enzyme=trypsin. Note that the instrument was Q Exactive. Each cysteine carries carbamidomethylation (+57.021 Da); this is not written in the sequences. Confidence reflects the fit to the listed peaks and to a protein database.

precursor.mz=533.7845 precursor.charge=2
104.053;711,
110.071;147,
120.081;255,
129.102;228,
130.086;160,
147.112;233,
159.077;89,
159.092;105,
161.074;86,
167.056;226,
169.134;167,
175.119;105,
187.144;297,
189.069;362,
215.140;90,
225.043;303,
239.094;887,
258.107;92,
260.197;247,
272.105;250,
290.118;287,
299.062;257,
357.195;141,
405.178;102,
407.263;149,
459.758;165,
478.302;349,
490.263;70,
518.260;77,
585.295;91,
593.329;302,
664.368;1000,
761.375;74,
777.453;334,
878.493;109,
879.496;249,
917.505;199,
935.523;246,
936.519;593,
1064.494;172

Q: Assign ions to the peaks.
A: 147.112 is y1 +K, 260.197 is y2 +L, 407.263 is y3 +F, 478.302 is y4 +A, 593.329 is y5 +D, 664.368 is y6 +A, 777.453 is y7 +I, 878.493 is y8 +T, 935.523 is y9 +G, 189.069 is b2 +MG, 290.118 is b3 +T, 129.102 is y1-H2O, 130.086 is y1-NH3, 917.505 is y9-H2O, 459.758 is y9-NH3²⁺, 272.105 is b3-H2O, 161.074 is a2, 159.077 is int. GT, 187.144 is int. TI-CO, 215.140 is int. TI, 258.107 is int. ADA, 405.178 is int. ADAF, 104.053 is Imm-M, 120.081 is Imm-F

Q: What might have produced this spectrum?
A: MGTIADAFLK (almost certain, 99%)

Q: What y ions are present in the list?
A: y1, y2, y3, y4, y5, y6, y7, y8 and y9.

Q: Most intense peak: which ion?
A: m/z 664.368 corresponds to y6, i.e. the last 6 residues (ADAFLK), charge 1+.